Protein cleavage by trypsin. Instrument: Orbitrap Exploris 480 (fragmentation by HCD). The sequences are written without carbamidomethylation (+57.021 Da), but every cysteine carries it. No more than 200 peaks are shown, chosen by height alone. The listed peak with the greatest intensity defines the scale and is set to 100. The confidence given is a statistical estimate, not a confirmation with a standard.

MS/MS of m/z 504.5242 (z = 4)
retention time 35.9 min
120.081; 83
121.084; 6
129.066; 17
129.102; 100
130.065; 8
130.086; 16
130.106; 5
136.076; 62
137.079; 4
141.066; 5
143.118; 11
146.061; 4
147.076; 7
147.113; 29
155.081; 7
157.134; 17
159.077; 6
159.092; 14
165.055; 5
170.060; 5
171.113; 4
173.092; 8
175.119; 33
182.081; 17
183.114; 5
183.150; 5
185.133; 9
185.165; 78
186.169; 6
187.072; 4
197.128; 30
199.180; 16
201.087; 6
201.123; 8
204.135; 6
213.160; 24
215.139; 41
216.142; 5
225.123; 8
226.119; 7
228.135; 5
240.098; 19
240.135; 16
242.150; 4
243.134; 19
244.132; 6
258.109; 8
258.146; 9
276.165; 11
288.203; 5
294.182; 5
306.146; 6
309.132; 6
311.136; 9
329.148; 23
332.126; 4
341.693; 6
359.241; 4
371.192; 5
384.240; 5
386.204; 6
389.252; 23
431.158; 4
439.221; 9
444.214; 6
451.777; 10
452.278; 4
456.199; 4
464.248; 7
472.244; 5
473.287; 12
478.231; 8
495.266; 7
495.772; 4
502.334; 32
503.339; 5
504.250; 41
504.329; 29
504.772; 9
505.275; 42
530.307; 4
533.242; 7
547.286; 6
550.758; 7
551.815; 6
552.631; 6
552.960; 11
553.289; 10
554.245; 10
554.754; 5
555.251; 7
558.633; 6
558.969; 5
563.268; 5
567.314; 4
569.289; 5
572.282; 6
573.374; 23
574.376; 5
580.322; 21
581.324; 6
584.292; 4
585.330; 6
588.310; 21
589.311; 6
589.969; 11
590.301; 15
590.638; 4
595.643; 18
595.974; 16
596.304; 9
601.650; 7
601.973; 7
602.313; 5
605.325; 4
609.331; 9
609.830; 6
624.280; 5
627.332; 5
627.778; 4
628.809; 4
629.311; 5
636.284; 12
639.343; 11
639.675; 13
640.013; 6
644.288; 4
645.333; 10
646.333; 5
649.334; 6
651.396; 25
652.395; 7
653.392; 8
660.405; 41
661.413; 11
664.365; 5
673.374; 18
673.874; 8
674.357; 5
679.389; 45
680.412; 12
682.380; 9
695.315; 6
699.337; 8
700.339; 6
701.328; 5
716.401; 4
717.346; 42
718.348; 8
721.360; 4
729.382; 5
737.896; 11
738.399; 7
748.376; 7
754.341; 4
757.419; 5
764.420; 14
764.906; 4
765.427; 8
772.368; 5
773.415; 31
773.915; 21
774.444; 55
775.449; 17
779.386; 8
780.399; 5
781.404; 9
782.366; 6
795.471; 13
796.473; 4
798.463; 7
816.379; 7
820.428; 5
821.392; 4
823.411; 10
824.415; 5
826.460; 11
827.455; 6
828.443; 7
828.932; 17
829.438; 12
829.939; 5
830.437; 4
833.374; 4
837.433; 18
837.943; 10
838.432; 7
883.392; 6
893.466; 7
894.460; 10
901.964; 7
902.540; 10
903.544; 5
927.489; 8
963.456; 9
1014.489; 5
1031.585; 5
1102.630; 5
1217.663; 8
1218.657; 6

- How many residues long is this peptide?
  Number of residues: 18.

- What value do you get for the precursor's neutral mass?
  (m/z − 1.00728) × 4 = 2014.068 Da.

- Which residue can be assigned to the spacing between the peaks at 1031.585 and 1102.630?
  With a residue mass of 71.037, alanine (A) matches the gap of 71.045.

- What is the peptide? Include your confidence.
  VLEQAEKDAEKNSALLTR 99%

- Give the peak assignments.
    175.119 y1
  276.165 y2
  389.252 y3
  502.334 y4
  573.374 y5
  660.405 y6
  774.444 y7
  902.540 y8
  451.777 y8++
  1031.585 y9
  1102.630 y10
  551.815 y10++
  1217.663 y11
  609.331 y11++
  673.374 y12++
  737.896 y13++
  773.415 y14++
  837.433 y15++
  558.633 y15+++
  901.964 y16++
  601.650 y16+++
  639.343 y17+++
  213.160 b2
  757.419 y7-NH3
  664.365 y12-H2O++
  729.382 y13-NH3++
  764.420 y14-H2O++
  764.906 y14-NH3++
  828.443 y15-H2O++
  828.932 y15-NH3++
  893.466 y16-NH3++
  781.404 b7-NH3
  748.376 b14-H2O++
  185.165 a2
  311.136 internal EQA-H2O
  329.148 internal EQA
  371.192 internal LEQ
  386.204 internal NSAL
  186.169 a2 M+1
  452.278 y8++ M+1
  503.339 y4 M+1
  558.969 y15+++ M+1
  574.376 y5 M+1
  609.830 y11++ M+1
  639.675 y17+++ M+1
  640.013 y17+++ M+2
  661.413 y6 M+1
  673.874 y12++ M+1
  738.399 y13++ M+1
  773.915 y14++ M+1
  775.449 y7 M+1
  829.438 y15-NH3++ M+1
  829.939 y15-NH3++ M+2
  830.437 y15-NH3++ M+3
  903.544 y8 M+1
  1218.657 y11 M+1